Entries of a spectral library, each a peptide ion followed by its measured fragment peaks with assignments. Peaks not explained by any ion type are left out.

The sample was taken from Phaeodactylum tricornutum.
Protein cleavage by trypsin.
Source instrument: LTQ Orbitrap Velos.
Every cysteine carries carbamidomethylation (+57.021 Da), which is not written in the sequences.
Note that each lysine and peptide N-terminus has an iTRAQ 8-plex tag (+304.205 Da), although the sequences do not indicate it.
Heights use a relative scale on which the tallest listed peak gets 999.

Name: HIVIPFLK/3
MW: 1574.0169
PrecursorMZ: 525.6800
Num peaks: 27
213.159 15 internal IV
217.133 80 internal PF-CO
221.638 83 b1++
245.128 105 internal PF
278.180 408 b2++
282.704 16 y2++
305.210 28 whole tag
327.714 999 b3++
356.239 15 y3++
358.212 39 internal IPF
384.256 434 b4++
404.764 654 y4++
432.782 71 b5++
442.268 192 b1
451.315 275 y1
461.306 122 y5++
506.317 52 b6++
555.352 102 b2
564.399 249 y2
654.421 281 b3
711.468 141 y3
739.510 22 a4
767.505 371 b4
808.520 861 y4
921.605 77 y5
1011.622 21 b6
1020.672 26 y6
Estimated confidence: very strong

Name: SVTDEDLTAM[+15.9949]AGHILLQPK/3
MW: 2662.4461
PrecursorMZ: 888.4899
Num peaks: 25
110.071 281 H immonium
392.241 121 b1
451.314 106 y1
491.309 124 b2
548.367 999 y2
592.355 54 b3
659.398 86 y3-NH3
707.384 139 b4
815.887 31 b13-H2O++
824.891 476 b13++
836.433 81 b5
867.150 57 precursor-CH4SO+++
881.432 260 b14++
882.805 64 precursor-NH3+++
937.978 183 b15++
951.454 217 b6
994.520 93 b16++
1064.533 109 b7
1137.589 27 a8
1165.579 93 b8
1236.619 107 b9
1383.642 59 b10
1447.717 99 b12-CH4SO
1454.680 45 b11
1511.706 103 b12
Estimated confidence: very strong

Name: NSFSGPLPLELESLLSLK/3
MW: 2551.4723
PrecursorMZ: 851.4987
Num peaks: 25
268.165 62 internal GPL
305.209 68 whole tag
308.198 68 internal PLP
340.187 447 internal PLE
365.215 51 internal GPLP
419.253 37 b1
451.316 552 y1
453.270 72 internal LPLE
564.398 203 y2
582.312 73 internal PLELE
651.431 430 y3
653.351 90 b3
740.388 57 b4
764.514 330 y4
797.407 135 b5
877.597 71 y5
894.457 45 b6
964.634 112 y6
979.549 142 a7
1007.543 999 b7
1093.681 72 y7
1217.684 100 b9
1346.725 179 b10
1657.870 40 b13-H2O
1658.841 30 b13-NH3
Estimated confidence: very strong